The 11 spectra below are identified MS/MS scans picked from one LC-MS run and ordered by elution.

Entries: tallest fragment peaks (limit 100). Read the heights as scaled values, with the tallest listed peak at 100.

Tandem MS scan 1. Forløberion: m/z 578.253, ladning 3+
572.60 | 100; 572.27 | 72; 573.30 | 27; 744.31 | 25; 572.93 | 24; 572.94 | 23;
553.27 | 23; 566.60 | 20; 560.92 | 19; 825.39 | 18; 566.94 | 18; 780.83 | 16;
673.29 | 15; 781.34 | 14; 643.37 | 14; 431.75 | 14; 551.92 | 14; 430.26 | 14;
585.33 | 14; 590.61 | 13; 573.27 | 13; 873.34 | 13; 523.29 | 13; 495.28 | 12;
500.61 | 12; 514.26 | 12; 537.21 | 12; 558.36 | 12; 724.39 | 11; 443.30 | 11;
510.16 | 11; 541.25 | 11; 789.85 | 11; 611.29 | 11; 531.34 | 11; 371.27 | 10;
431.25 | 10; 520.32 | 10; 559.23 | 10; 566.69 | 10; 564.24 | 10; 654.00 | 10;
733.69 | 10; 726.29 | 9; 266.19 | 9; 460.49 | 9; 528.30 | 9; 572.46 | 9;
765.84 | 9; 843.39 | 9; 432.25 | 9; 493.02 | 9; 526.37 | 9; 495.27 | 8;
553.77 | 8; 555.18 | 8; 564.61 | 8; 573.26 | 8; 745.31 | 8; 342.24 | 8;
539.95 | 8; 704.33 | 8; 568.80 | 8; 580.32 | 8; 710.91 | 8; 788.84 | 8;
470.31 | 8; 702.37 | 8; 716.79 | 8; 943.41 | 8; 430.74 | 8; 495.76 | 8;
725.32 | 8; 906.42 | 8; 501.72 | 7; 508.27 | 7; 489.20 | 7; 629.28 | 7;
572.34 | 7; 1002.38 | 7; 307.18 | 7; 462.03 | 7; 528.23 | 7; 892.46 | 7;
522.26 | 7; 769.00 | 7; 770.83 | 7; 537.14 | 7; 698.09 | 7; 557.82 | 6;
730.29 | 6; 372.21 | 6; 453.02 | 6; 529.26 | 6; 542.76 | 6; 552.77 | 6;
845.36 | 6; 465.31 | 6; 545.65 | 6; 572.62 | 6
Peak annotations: 531.34 -> y4+, 430.74 -> y7++ +EEA, 495.28 -> y8++ +E, 514.26 -> b4+, 629.28 -> b5+ +D, 744.31 -> b6+ +D, 873.34 -> b7+ +E, 1002.38 -> b8+ +E, 611.29 -> b5-H2O+, 726.29 -> b6-H2O+, 371.27 -> a3+, 572.60 -> parent-H2O+++, 745.31 -> b6+ 13C
Proposed peptide: QRNDDDEEEAARER
Confidence: secure
Runners-up: none in contention
Calculated mass: 1731.7408 Da | Specificity: one end was not made by the enzyme

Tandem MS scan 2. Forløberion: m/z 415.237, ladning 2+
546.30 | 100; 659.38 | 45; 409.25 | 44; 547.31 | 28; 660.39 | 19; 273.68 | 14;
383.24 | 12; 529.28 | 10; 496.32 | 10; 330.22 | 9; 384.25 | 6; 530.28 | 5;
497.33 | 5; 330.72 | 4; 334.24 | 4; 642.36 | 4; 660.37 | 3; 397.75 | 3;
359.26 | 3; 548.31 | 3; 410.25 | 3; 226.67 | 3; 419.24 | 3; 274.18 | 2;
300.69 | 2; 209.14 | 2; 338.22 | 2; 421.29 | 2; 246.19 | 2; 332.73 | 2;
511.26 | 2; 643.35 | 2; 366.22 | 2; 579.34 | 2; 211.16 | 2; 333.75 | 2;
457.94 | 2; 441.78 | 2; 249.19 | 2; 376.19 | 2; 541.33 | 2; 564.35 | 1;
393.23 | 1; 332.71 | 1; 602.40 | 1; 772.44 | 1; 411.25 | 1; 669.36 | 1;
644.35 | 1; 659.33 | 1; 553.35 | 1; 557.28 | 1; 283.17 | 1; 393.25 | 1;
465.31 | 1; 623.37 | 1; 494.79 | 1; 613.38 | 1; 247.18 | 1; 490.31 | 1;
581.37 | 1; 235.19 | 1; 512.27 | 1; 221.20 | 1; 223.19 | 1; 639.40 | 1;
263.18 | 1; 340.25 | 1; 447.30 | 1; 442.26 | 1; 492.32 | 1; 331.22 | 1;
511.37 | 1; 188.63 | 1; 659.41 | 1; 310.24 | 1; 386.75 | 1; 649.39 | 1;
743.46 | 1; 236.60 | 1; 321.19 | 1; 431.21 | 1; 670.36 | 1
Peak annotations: 338.22 -> y2+ +RY, 409.25 -> y3+ +A, 546.30 -> y4+ +H, 273.68 -> y4++, 659.38 -> y5+ +I, 330.22 -> y5++, 421.29 -> b4+, 529.28 -> y4-NH3+, 642.36 -> y5-NH3+, 410.25 -> y3+ 13C, 547.31 -> y4+ 13C
Proposed peptide: GLIHARY
Confidence: secure
Runners-up: none in contention
Calculated mass: 828.4606 Da

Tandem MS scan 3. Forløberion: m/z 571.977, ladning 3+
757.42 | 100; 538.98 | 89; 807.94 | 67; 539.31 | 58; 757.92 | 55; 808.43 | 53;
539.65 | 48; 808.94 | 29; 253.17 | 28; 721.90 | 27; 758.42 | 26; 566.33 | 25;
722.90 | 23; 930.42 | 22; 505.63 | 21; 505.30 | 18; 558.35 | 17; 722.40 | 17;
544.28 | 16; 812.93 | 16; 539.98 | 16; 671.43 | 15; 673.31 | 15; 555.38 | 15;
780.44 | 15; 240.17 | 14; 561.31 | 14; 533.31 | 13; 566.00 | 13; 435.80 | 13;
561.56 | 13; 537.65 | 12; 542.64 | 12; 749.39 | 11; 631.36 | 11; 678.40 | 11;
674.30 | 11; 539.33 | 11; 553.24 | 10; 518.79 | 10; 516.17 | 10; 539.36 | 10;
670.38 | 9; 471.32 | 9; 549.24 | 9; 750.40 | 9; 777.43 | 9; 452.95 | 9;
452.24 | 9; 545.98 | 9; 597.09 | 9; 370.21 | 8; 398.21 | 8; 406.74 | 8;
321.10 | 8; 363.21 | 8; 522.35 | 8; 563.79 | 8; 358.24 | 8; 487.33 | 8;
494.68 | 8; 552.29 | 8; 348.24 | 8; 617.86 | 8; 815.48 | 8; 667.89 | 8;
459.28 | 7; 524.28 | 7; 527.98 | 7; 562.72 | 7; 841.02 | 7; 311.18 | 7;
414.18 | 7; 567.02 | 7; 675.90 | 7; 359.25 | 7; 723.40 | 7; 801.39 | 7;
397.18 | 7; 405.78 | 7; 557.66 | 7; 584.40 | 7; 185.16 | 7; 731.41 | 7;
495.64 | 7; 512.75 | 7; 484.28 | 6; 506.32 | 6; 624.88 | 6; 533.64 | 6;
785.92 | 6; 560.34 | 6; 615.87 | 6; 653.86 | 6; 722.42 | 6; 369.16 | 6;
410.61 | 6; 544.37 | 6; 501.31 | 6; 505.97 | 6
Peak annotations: 253.17 -> y2+ +PH, 544.28 -> y4+ +YQ, 673.31 -> y5+ +E, 801.39 -> y6+ +K, 930.42 -> y7+ +E, 522.35 -> y8++ +I, 678.40 -> y11++ +KAI, 721.90 -> y12++ +S, 757.42 -> y13++ +A, 807.94 -> y14++ +T, 538.98 -> y14+++, 487.33 -> b5+, 558.35 -> b6+ +A, 671.43 -> b7+ +I, 731.41 -> b13++, 363.21 -> y3-H2O+, 566.33 -> parent-H2O+++
Proposed peptide: VTASKAIIEKEYQPH
Confidence: secure
Runners-up: none in contention
Calculated mass: 1712.9097 Da | Specificity: one end was not made by the enzyme

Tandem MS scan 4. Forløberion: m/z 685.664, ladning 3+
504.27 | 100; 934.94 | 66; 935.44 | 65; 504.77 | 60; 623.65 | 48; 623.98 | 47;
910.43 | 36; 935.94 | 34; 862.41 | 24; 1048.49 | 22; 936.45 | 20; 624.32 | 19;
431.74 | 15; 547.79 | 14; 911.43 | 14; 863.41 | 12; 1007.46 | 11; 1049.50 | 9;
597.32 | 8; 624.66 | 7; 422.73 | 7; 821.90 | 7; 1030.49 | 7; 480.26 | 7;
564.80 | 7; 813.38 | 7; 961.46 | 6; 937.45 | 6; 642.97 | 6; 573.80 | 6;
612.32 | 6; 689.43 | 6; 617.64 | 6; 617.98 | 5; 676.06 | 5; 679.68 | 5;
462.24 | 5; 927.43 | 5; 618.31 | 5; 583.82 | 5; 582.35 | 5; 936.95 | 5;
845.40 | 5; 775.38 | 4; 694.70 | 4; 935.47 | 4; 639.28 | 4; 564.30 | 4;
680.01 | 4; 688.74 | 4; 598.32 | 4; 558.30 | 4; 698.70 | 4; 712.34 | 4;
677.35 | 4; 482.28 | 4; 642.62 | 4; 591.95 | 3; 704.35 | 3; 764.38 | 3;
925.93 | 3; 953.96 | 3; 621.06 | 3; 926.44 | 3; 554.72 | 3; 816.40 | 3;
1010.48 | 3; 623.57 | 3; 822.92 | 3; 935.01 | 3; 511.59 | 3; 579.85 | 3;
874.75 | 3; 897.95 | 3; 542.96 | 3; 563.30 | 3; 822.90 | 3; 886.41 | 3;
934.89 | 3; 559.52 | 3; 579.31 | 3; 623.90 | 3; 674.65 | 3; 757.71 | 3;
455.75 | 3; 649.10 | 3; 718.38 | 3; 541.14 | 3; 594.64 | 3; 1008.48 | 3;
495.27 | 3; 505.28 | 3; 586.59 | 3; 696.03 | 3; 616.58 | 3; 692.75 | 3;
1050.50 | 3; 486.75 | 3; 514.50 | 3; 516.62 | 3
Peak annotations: 597.32 -> y5+, 712.34 -> y6+ +D, 910.43 -> y8+ +PT, 1007.46 -> y9+ +P, 504.27 -> y9++, 547.79 -> y10++ +S, 934.94 -> y18++, 623.65 -> y18+++, 718.38 -> b7+, 961.46 -> b10+ +ATA, 1048.49 -> b11+ +S, 862.41 -> a9+, 598.32 -> y5+ 13C, 911.43 -> y8+ 13C, 1008.48 -> y9+ 13C, 1049.50 -> b11+ 13C
Proposed peptide: SVPEPHAATASPPTDGTTRY
Confidence: secure
Runners-up: none in contention
Calculated mass: 2053.9705 Da | Specificity: one end was not made by the enzyme

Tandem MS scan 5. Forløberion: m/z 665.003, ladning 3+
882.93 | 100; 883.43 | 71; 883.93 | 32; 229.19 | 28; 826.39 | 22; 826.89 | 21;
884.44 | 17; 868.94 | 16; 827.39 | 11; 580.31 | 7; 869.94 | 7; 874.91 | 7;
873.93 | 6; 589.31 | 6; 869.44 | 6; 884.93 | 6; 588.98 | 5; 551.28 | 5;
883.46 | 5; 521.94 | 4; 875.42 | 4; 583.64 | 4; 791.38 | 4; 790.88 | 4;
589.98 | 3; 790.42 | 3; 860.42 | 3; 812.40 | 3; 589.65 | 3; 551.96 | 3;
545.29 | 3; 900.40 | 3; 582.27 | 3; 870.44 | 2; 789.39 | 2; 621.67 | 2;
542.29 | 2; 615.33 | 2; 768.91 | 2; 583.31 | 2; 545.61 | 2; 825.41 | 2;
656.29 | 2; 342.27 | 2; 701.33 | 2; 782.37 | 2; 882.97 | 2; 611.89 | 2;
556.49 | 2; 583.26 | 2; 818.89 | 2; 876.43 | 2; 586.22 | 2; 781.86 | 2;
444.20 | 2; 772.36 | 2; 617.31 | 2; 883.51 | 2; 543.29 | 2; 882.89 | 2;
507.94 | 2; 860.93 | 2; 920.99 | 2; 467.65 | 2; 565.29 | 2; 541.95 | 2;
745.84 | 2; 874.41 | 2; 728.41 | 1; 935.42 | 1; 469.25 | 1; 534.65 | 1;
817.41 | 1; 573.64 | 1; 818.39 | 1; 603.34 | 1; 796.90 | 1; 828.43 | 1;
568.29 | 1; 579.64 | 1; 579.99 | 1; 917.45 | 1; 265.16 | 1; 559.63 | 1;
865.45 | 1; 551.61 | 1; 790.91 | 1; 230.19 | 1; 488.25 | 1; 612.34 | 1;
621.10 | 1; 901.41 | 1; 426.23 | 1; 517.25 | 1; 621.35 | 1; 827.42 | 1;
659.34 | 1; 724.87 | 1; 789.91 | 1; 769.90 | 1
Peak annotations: 229.19 -> y2+ +PL, 342.27 -> y3+ +L, 701.33 -> b6+, 900.40 -> b8+ +AQ, 790.88 -> b14++, 826.39 -> b15++ +A, 882.93 -> b16++ +L, 901.41 -> b8+ 13C
Proposed peptide: GEQEKEAQHKDQTAALPL
Confidence: probable
Runners-up: none in contention
Calculated mass: 1991.9912 Da | Specificity: one end was not made by the enzyme

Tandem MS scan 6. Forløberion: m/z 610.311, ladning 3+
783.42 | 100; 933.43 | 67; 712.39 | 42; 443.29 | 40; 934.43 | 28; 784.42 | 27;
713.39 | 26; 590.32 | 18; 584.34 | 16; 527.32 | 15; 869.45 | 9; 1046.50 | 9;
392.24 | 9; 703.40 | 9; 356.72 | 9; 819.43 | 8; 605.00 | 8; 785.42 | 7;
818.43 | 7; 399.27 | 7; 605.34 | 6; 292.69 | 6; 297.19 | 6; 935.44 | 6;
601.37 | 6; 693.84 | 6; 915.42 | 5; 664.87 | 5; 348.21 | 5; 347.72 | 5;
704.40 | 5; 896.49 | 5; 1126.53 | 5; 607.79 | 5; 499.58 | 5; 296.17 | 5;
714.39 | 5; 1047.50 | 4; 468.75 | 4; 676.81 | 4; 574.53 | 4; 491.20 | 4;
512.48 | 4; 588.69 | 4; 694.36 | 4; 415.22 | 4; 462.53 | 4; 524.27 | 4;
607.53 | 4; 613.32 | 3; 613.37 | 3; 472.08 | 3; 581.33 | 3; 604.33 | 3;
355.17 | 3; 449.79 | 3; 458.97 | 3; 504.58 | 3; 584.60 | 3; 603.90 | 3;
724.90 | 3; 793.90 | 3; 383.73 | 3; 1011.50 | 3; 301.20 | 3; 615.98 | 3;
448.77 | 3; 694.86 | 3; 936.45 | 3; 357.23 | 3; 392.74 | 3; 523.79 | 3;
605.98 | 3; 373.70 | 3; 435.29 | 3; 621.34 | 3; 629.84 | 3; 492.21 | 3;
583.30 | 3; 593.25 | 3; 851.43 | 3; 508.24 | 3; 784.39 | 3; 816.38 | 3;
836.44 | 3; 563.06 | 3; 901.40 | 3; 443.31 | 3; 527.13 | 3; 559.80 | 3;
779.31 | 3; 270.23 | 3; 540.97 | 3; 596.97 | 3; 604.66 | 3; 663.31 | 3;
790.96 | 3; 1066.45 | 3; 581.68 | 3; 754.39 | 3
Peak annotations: 443.29 -> y4+, 590.32 -> y5+ +M[Oxidation], 703.40 -> y6+ +L, 818.43 -> y7+ +D, 933.43 -> y8+ +D, 1046.50 -> y9+ +I, 270.23 -> b2+ +RL, 399.27 -> b3+ +E, 527.32 -> b4+ +Q, 584.34 -> b5+ +G, 712.39 -> b6+ +Q, 356.72 -> b6++, 783.42 -> b7+ +A, 392.24 -> b7++, 896.49 -> b8+ +I, 1011.50 -> b9+ +D, 1126.53 -> b10+ +D, 704.40 -> y6+ 13C, 784.39 -> b7+ 13C, 934.43 -> y8+ 13C, 1047.50 -> y9+ 13C
Proposed peptide: RLEQGQAIDDLM[Oxidation]PAQK
Confidence: secure
Runners-up: none in contention
Calculated mass: 1827.9149 Da | Specificity: one end was not made by the enzyme

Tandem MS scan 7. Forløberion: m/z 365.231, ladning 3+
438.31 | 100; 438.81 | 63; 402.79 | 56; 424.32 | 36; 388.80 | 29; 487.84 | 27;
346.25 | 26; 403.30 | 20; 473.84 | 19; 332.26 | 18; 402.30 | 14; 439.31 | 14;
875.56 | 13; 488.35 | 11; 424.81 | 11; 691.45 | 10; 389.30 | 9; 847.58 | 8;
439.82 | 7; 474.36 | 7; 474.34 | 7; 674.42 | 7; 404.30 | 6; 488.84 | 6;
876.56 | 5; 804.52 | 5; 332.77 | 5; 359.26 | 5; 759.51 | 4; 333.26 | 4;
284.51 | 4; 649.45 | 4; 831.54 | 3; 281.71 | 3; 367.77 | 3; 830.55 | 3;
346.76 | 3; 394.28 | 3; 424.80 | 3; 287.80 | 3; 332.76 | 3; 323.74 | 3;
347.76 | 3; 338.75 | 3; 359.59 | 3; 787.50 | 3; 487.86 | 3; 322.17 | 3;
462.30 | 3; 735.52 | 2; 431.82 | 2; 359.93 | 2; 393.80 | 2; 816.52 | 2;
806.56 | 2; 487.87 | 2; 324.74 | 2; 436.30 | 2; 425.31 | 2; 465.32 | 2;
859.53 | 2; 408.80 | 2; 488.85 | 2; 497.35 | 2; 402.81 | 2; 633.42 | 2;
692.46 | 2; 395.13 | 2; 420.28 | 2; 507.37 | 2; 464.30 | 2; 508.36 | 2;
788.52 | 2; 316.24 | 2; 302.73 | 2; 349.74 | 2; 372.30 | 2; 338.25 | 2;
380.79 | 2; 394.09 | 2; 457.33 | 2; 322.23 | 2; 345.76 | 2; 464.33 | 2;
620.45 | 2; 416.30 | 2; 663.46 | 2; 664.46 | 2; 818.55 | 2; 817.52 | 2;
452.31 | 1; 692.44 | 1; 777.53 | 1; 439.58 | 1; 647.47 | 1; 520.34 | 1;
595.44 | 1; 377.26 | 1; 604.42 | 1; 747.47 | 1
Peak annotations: 403.30 -> y4+, 691.45 -> b6+, 346.25 -> b6++, 804.52 -> b7+ +I, 402.79 -> b7++, 875.56 -> b8+ +A, 438.31 -> b8++, 487.84 -> b9++ +V, 404.30 -> y4+ 13C, 692.44 -> b6+ 13C, 876.56 -> b8+ 13C
Proposed peptide: RPRAPIIAVT
Confidence: secure
Runners-up: none in contention
Calculated mass: 1092.6768 Da | Specificity: one end was not made by the enzyme

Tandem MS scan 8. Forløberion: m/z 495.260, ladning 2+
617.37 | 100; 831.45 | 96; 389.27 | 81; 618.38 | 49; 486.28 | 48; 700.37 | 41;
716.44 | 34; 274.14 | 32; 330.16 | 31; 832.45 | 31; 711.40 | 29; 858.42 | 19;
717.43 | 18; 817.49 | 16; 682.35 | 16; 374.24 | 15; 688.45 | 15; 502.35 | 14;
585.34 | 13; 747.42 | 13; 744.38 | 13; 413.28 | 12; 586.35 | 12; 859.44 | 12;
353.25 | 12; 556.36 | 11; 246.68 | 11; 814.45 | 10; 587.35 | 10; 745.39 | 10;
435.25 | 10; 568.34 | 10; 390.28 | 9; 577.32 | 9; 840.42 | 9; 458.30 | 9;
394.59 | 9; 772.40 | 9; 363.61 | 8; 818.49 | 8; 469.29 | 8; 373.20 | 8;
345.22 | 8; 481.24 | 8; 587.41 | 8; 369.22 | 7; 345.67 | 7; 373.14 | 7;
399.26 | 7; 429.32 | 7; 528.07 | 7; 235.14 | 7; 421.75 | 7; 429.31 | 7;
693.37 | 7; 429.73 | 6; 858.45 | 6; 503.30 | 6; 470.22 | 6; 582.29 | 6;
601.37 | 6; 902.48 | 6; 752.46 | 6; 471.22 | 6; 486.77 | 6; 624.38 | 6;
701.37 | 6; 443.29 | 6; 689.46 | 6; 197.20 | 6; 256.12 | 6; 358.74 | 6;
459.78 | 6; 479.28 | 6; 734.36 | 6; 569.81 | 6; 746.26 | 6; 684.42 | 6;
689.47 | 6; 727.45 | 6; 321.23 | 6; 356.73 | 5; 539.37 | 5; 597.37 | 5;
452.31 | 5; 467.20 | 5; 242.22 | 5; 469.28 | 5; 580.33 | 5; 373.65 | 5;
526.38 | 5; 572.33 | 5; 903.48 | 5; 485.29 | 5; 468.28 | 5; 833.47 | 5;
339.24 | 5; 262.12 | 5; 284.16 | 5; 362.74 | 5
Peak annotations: 389.27 -> y3+ +KEL, 502.35 -> y4+ +I, 617.37 -> y5+ +D, 716.44 -> y6+ +V, 831.45 -> y7+ +D, 902.48 -> y8+ +A, 274.14 -> b3+ +SAD, 373.20 -> b4+ +V, 601.37 -> b6+ +DI, 858.42 -> b8+ +KE, 485.29 -> y4-NH3+, 814.45 -> y7-NH3+, 256.12 -> b3-H2O+, 711.40 -> b7-H2O+, 840.42 -> b8-H2O+, 486.28 -> parent-H2O++, 390.28 -> y3+ 13C, 503.30 -> y4+ 13C, 618.38 -> y5+ 13C, 717.43 -> y6+ 13C, 832.45 -> y7+ 13C
Proposed peptide: SADVDIKEL
Confidence: secure
Runners-up: none in contention
Calculated mass: 988.5077 Da

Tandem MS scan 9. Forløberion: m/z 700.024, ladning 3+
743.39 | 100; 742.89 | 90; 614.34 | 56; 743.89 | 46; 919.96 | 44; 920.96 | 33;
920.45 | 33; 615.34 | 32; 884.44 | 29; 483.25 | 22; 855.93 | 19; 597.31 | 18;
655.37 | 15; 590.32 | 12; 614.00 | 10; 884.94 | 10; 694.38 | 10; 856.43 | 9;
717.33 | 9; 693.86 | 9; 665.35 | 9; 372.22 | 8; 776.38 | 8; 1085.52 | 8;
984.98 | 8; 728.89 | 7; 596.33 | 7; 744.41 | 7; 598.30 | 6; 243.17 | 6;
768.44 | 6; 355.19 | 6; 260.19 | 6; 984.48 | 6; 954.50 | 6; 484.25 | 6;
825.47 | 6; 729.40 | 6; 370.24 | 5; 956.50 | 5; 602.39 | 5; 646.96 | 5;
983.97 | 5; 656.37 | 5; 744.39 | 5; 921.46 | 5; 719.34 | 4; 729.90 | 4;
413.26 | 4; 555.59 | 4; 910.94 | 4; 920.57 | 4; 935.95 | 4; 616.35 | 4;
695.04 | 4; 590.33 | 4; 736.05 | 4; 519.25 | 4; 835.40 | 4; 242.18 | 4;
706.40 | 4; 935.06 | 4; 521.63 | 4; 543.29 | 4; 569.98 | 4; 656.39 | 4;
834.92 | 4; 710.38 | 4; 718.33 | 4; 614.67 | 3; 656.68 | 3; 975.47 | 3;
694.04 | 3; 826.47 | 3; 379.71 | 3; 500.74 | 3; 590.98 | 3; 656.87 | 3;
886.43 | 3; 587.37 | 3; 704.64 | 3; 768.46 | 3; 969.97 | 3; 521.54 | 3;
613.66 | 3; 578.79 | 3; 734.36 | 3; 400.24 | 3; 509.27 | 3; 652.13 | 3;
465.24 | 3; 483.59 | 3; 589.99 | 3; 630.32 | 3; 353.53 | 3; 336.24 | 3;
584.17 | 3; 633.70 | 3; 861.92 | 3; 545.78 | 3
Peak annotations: 260.19 -> y2+ +QL, 614.34 -> y6+, 655.37 -> b6+, 768.44 -> b7+ +I, 825.47 -> b8+ +G, 954.50 -> b9+ +E, 1085.52 -> b10+ +M, 742.89 -> b14++, 855.93 -> b16++ +PE, 884.44 -> b17++ +G, 590.32 -> b17+++, 919.96 -> b18++ +A, 614.00 -> b18+++, 596.33 -> y6-H2O+, 597.31 -> y6-NH3+, 509.27 -> b5-NH3+, 694.38 -> parent-H2O+++, 656.37 -> b6+ 13C, 826.47 -> b8+ 13C
Proposed peptide: RIQAGEIGEMKDGVPEGAQL
Confidence: secure
Runners-up: none in contention
Calculated mass: 2097.0525 Da | Specificity: one end was not made by the enzyme

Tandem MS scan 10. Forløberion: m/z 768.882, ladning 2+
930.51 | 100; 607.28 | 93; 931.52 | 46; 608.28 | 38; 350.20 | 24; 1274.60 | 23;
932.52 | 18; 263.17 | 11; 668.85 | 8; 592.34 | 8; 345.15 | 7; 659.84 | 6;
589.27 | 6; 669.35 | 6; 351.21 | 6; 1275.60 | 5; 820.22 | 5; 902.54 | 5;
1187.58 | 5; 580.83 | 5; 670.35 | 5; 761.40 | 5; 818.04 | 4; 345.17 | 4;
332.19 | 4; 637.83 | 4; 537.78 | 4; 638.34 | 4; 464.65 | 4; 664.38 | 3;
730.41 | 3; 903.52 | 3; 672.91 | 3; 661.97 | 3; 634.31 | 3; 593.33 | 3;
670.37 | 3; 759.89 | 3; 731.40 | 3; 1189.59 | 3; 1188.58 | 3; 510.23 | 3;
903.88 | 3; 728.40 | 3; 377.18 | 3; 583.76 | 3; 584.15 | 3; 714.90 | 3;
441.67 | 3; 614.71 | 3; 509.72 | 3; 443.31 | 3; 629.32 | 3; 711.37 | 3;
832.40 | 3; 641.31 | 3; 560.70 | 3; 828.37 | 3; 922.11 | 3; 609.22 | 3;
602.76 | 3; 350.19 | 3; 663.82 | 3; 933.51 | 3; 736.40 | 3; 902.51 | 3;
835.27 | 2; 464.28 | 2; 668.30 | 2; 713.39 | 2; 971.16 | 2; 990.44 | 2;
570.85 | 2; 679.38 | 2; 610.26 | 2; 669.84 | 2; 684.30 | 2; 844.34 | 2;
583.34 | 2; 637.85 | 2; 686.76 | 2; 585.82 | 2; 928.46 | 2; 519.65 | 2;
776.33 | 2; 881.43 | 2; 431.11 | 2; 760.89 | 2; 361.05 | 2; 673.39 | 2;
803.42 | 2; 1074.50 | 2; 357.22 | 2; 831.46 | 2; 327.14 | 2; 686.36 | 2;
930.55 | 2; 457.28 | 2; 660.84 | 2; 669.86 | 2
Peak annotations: 263.17 -> y2+ +PF, 350.20 -> y3+ +S, 510.23 -> y4+ +C[Carbamidomethyl], 607.28 -> y5+ +P, 668.85 -> y12++, 457.28 -> b5+, 670.37 -> b7+ +GR, 930.51 -> b9+ +FI, 1187.58 -> b11+ +PC[Carbamidomethyl], 1274.60 -> b12+ +S, 332.19 -> y3-H2O+, 589.27 -> y5-H2O+, 351.21 -> y3+ 13C, 608.28 -> y5+ 13C, 1188.58 -> b11+ 13C, 1275.60 -> b12+ 13C
Proposed peptide: VTQGAGRFIPC[Carbamidomethyl]SPF
Confidence: secure
Runners-up: none in contention
Calculated mass: 1535.7555 Da | Specificity: one end was not made by the enzyme

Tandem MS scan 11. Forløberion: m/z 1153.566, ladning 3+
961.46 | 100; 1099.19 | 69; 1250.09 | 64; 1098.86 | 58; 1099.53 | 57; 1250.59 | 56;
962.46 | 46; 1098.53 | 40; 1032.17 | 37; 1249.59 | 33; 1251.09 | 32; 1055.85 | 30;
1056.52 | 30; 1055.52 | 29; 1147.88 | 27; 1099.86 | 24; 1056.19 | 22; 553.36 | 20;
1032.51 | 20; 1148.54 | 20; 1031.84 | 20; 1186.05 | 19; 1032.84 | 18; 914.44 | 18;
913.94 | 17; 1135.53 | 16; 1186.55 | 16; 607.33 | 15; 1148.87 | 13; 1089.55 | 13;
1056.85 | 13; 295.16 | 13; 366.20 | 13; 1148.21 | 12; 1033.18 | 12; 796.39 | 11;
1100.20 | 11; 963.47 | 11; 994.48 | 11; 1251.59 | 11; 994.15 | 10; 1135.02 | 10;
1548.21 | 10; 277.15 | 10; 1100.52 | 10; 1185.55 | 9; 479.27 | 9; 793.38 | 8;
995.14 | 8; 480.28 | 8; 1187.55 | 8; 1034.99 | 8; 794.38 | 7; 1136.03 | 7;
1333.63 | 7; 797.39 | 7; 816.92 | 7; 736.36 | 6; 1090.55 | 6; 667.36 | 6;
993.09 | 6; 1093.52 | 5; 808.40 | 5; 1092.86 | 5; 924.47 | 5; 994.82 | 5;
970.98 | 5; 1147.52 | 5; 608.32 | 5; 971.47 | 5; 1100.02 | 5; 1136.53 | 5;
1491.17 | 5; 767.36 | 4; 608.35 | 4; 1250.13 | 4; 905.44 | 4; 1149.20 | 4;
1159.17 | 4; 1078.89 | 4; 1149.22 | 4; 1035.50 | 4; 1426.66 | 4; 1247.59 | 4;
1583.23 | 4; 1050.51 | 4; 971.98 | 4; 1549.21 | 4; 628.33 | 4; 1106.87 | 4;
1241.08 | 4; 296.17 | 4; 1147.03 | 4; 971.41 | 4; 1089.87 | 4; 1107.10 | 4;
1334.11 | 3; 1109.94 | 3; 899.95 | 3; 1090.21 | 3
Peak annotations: 295.16 -> y2+ +EF, 366.20 -> y3+ +A, 479.27 -> y4+ +I, 607.33 -> y5+ +Q, 736.36 -> y6+ +E, 793.38 -> y7+ +G, 961.46 -> y9+ +PA, 1089.55 -> y10+ +K, 816.92 -> y15++, 913.94 -> b16++, 1034.99 -> b18++ +IE, 1099.53 -> b19++ +E, 1135.53 -> b20++ +A, 1186.05 -> b21++ +T, 1250.09 -> b22++ +K, 1333.63 -> b24++ +PA, 1426.66 -> b26++ +GE, 994.48 -> b27+++ +Q, 1032.17 -> b28+++ +I, 1055.85 -> b29+++ +A, 1098.86 -> b30+++ +E, 277.15 -> y2-H2O+, 1147.88 -> parent-H2O+++, 608.32 -> y5+ 13C, 962.46 -> y9+ 13C
Proposed peptide: SLERPEESISNEIENVIEEATKPAGEQIAEF
Confidence: probable
Runners-up: none in contention
Calculated mass: 3457.6737 Da | Specificity: one end was not made by the enzyme

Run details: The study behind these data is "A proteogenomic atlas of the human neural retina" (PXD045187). The sample material stems from Homo sapiens. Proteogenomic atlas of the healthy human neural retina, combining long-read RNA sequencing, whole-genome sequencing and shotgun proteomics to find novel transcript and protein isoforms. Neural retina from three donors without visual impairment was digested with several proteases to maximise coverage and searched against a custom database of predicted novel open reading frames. The sample: material: neural retina; clinical group: healthy (no visual impairment). Digestion protease: chymotrypsin. Acquisition was done on timsTOF Pro 2. MS2 resolution: low (0.5 m/z tolerance).